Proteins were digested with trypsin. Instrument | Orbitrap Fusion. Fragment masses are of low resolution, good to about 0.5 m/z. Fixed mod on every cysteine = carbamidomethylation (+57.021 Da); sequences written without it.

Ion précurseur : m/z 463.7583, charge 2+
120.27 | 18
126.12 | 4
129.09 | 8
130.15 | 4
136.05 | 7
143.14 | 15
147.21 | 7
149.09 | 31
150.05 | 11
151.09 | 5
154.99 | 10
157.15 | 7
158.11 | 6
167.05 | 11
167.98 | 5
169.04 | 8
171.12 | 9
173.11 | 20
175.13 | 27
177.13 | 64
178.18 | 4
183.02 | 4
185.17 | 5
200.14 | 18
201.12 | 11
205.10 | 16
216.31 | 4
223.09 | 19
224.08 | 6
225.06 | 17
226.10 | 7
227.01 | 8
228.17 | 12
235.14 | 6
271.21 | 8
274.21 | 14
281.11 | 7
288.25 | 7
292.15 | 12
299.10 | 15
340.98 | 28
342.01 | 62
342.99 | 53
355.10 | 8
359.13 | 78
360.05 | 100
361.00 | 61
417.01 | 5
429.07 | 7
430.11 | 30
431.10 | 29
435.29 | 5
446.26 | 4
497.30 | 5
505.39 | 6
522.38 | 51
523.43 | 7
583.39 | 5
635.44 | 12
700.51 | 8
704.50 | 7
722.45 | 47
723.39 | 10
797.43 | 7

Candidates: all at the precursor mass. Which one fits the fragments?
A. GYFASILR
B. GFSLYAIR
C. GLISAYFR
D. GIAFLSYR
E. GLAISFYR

Answer: B, GFSLYAIR. Matching the b and y ions to the spectrum gives 3 for A, 9 for B, 3 for C, 4 for D and 5 for E.

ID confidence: confident
Fragment ions: imm. Y 136.05, y1-18 157.15, y1 175.13, a2 177.13, b2 205.10, y2-17 271.21, b3-18 274.21, y2 288.25, b3 292.15, y3 359.13, y7^2 435.29, y4-17 505.39, y4 522.38, y4+i 523.43, y5 635.44, y6-18 704.50, y6 722.45, y6+i 723.39